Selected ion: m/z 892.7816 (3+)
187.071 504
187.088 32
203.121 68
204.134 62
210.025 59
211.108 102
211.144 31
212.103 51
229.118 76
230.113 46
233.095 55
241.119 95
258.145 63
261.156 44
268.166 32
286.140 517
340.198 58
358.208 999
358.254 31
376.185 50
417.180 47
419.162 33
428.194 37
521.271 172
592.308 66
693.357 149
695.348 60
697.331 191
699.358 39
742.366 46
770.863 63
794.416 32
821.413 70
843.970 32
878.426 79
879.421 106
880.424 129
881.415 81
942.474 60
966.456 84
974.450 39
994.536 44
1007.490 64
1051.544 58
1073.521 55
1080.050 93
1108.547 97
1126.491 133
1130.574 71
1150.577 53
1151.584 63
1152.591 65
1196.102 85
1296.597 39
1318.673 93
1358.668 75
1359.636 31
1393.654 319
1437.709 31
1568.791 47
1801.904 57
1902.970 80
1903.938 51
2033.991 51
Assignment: DAVMTGDNWIRVPITWQTAYPGGK
Estimated confidence: confident, 99%
Runners-up: nothing close
Mods: none | Elemental formula: C121H182N32O35S | Theoretical neutral mass: 2675.3166 Da | Mass error: +2.4 ppm | Backbone bonds with an ion: 16 of 23 | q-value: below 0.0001 | From protein: 50s ribosomal protein L13-like protein (LtaPh_3436000, A0A640KTI1) | Protein positions: 90-113 | Taxon: Leishmania tarentolae
Ions assigned: b2 187.071 | y2 204.134 | internal PI 211.144 | internal PGG 212.103 | internal QT 230.113 | internal MT 233.095 | a3 258.145 | y3 261.156 | b3 286.140 | y4-H2O 340.198 | y4 358.208 | b4 417.180 | y5 521.271 | y6 592.308 | y7 693.357 | y8 821.413 | y15^2+ 843.970 | y9 1007.490 | y18^2+ 1051.544 | y19^2+ 1080.050 | y10 1108.547 | y20^2+ 1130.574 | y21^2+ 1196.102 | y12 1318.673 | b14 1568.791

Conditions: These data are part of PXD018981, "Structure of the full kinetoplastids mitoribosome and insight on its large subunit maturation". Species in the dataset: Leishmania tarentolae and Trypanosoma cruzi cruzi. The peptides result from digestion with trypsin. The mass spectrometer used was Q Exactive, with HCD as the fragmentation method.